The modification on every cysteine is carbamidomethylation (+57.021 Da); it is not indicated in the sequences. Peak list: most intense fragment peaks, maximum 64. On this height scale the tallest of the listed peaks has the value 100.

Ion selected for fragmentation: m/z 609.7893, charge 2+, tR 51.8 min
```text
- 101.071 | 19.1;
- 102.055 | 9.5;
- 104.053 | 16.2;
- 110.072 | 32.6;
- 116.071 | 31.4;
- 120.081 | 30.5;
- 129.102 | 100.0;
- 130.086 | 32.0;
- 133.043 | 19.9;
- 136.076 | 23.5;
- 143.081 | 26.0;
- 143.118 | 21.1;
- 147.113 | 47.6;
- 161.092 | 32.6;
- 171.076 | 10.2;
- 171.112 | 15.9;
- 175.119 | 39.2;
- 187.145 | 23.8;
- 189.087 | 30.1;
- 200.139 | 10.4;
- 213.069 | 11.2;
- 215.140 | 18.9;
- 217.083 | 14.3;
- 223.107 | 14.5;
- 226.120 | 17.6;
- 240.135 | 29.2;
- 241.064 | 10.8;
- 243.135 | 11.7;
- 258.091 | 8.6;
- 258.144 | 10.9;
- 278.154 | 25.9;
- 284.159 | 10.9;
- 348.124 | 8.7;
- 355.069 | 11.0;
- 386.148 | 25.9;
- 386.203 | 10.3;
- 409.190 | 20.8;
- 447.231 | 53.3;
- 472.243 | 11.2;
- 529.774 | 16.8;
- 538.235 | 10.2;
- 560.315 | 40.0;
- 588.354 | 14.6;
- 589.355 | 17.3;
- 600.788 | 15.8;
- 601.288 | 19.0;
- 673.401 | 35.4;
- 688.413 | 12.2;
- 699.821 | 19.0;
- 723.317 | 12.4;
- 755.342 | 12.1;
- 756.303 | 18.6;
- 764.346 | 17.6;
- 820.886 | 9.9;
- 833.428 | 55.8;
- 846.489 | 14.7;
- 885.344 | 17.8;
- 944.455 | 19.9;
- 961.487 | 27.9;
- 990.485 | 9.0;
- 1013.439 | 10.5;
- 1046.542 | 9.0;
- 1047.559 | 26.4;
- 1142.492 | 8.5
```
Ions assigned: {"833.428": "y7", "447.231": "y4", "560.315": "y5", "175.119": "y1", "673.401": "y6", "961.487": "y8", "386.148": "b3", "133.043": "a1", "944.455": "y8-NH3", "101.071": "Imm-Q", "601.288": "parent-H2O++ M+1", "529.774": "y9++", "600.788": "parent-H2O++", "472.243": "y8-H2O++", "386.203": "internal-IGNT", "258.091": "b2"}
Rank 1: CPQCLIGNTR
Confidence: high
Intensity explained: 31%
Bonds covered: 7 of 9
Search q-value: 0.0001
From protein: Uncharacterized protein (DPMN_031324, A0A9D4RH80)
Position in protein: 1302-1311
Observed mass: 1217.564 Da
Order not shown by the fragments: G7-T9

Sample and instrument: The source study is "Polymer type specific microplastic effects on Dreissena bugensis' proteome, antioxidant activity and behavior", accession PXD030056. Source species: Dreissena rostriformis bugensis. Experimental condition: material: digestive gland. Protease: trypsin. The mass spectrometer was Q Exactive HF-X.